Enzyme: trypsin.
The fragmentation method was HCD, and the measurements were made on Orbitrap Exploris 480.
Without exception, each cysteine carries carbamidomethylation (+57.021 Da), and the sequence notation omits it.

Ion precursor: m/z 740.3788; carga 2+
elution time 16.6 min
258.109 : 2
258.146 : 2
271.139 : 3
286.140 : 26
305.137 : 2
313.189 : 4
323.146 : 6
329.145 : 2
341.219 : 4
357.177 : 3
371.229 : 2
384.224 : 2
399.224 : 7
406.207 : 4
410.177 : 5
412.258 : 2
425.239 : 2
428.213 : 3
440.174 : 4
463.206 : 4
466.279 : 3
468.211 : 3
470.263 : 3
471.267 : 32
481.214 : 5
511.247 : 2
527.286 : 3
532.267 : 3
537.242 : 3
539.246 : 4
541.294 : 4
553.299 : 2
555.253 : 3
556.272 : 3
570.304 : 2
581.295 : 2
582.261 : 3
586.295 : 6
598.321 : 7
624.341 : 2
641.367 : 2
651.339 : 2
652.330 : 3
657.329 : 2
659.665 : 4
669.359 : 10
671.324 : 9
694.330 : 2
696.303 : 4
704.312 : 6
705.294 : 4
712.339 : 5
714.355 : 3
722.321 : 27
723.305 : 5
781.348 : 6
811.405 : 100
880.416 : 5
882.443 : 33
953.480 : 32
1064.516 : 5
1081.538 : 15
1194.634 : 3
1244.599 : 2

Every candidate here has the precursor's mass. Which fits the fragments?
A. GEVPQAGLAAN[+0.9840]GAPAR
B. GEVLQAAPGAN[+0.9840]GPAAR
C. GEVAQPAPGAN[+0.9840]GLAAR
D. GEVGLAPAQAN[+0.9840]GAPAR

B, i.e. GEVLQAAPGAN[+0.9840]GPAAR. Per candidate, the matched b and y ions number 6 for A, 15 for B, 3 for C and 8 for D.

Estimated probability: 0.99
Marked peaks:
258.146: a3
271.139: QAA internal
286.140: b3
313.189: LQA internal
341.219: VLQ internal
371.229: a4
384.224: LQAA internal
399.224: b4
406.207: y9++
412.258: VLQA internal
470.263: EVLQ internal
471.267: y5
527.286: b5
581.295: b6-NH3
586.295: y6
598.321: b6
641.367: a7
652.330: b7-NH3
657.329: y7
669.359: b7
714.355: y8
811.405: y9
882.443: y10
953.480: y11
1064.516: y12-NH3
1081.538: y12
1194.634: y13